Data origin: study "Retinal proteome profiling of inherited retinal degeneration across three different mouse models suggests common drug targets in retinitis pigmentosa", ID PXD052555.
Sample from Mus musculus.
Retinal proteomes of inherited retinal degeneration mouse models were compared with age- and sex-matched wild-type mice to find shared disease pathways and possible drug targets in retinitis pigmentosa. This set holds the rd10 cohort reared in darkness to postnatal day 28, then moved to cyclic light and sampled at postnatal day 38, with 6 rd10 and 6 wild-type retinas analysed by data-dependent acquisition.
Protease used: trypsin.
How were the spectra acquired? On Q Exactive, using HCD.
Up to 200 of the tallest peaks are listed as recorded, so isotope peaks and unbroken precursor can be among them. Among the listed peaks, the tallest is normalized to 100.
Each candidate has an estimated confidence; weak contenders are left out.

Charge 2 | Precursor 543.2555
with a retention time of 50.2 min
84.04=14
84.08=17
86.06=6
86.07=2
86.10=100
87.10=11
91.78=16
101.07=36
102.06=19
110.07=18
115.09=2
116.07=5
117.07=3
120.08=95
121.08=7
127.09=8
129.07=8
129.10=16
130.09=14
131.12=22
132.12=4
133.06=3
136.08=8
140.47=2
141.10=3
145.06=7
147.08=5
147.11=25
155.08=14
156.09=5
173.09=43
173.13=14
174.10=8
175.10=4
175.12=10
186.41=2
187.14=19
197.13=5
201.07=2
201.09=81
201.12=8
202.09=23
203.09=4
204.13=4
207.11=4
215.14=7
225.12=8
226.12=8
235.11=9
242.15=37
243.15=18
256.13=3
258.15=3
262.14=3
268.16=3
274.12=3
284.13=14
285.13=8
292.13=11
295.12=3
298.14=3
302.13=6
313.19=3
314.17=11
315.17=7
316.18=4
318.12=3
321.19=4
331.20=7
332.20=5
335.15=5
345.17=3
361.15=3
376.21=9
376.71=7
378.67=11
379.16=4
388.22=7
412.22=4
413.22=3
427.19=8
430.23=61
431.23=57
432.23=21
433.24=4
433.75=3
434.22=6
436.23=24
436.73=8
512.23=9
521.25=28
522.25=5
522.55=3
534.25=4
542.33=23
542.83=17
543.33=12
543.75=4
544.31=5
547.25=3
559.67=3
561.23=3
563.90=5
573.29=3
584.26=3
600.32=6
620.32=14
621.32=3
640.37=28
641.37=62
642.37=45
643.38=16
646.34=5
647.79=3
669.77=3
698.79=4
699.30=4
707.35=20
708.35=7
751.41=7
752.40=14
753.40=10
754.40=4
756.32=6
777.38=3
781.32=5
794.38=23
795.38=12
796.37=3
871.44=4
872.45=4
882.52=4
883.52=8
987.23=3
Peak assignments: 175.12 [y1+ +R], 335.15 [y2+ +C[+57.0215]], 434.22 [y3+ +V], 521.25 [y4+ +S], 620.32 [y5+ +V], 707.35 [y6+ +S], 794.38 [y7+ +S], 145.06 [b2+ +SG], 292.13 [b3+ +F], 318.12 [y2-NH3+], 345.17 [y6-H2O++], 274.12 [b3-H2O+], 361.15 [b4-H2O+], 547.25 [b6-H2O+], 117.07 [a2+], 534.25 [precursor-H2O++], 120.08 [Imm-F], 121.08 [Imm-F M+1], 522.25 [y4+ M+1], 621.32 [y5+ M+1], 708.35 [y6+ M+1], 795.38 [y7+ M+1]
Match: SGFSSVSVC[+57.0215]R
Confidence: 0.99
Calculated monoisotopic mass: 1084.4971 Da
Precursor mass error: -0.6 ppm
Intensity explained: 17%